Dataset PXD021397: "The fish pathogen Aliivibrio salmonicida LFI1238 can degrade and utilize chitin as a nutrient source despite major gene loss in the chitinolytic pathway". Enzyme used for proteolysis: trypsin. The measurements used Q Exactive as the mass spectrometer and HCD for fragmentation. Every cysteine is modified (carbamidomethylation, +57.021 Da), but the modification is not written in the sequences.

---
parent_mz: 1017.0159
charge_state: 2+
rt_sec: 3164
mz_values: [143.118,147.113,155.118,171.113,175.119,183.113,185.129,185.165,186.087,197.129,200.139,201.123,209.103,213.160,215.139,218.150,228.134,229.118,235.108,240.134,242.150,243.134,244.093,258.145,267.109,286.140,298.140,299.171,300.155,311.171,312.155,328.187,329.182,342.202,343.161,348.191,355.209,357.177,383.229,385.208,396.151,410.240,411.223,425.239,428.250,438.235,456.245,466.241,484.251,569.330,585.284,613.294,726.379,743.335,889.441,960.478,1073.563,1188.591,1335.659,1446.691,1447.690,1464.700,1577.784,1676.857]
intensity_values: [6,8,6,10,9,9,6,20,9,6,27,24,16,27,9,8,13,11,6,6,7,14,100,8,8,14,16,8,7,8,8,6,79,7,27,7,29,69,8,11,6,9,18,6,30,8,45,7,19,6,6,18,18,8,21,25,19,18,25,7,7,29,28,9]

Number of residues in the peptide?
Peptide length = 18 residues.

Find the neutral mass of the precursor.
Mass (neutral) 2032.017 Da, computed as (m/z − 1.00728) × 2.

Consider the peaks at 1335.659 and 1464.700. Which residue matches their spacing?
The spacing comes out at 129.041. That corresponds to glutamate (E), residue mass 129.043.

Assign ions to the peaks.
y1 +K 147.113, y2 +A 218.150, y3 +H 355.209, y4 +E 484.251, y5 +E 613.294, y6 +L 726.379, y7 +Y 889.441, y10 +DLA 1188.591, y11 +F 1335.659, y12 +E 1464.700, y13 +I 1577.784, y14 +V 1676.857, b3 +AGD 244.093, b4 +I 357.177, b5 +V 456.245, b6 +I 569.330, y2-H2O 200.139, y2-NH3 201.123, y4-H2O 466.241, y12-H2O 1446.691, b5-H2O 438.235, a4 329.182, a5 428.250, int LA 185.129, int IV-CO 185.165, int HA 209.103, int IV 213.160, int IE-CO 215.139, int DI 229.118, int AY 235.108, int IE 243.134, int EH 267.109, int GDI 286.140, int DLA 300.155, int DIV 328.187, int VIE 342.202, int LAY 348.191, int GDIV 385.208, int EEH 396.151, y12-H2O iso1 1447.690

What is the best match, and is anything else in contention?
AGDIVIEFDLAYLEEHAK, 0.99